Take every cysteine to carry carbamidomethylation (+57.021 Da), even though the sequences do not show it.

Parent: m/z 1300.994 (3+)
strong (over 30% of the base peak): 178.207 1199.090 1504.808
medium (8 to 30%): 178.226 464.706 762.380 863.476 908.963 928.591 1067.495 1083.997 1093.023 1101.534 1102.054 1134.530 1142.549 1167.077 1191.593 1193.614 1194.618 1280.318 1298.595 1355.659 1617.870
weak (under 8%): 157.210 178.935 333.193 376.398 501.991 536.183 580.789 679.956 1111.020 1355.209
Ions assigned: y2 +WK (333.193) | y10 (1193.614) | y13 +PTL (1504.808) | y14 +I (1617.870) | b20^2+ (1093.023) | b21^2+ +V (1142.549) | b22^2+ +I (1199.090) | y21-NH3^2+ (1167.077) | b20-H2O^2+ (1083.997) | y10 M+1 (1194.618)
Best candidate: NM(ox)ATRPYSIHAHGVQTESSTVIPTLPGETLTYVWK
How sure: 60%
Alternatives: something else (confidence 40%)
Precursor neutral mass: 3899.960 Da

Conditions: Taxonomy: Macaca mulatta. Sample conditions: material: depleted plasma; health: cortical injury of primary motor cortex; time: 14 days after injury (before second infusion). The protein sample was treated with trypsin for digestion. Measured on Orbitrap Fusion Lumos (HCD).